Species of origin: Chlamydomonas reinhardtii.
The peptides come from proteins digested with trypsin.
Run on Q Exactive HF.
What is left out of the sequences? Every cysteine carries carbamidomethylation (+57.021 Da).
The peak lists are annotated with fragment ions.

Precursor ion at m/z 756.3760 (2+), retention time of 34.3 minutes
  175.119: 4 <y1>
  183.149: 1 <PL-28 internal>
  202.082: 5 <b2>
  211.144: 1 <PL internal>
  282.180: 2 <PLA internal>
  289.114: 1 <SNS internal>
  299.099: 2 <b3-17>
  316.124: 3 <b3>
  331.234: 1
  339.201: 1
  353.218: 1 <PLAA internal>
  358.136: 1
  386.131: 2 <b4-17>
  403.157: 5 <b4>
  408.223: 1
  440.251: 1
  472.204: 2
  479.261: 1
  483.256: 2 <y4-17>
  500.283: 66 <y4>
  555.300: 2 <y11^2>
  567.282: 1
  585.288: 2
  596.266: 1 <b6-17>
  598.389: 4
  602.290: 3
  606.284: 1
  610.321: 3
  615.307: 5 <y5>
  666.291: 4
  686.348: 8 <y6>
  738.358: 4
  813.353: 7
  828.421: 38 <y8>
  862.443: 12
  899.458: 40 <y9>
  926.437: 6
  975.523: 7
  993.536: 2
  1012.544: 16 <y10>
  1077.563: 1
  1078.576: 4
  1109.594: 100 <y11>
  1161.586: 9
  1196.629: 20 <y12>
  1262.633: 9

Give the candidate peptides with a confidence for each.
NSNSPLAAAADPLDR
Confidence: very strong
Likely interfering peptide: SPTGEIIFGGETM[+15.9949]R, 2+, precursor 755.86. Ions: 472.204 [b5]; 585.288 [b6]; 666.291 [y6]; 813.353 [y7]; 926.437 [y8]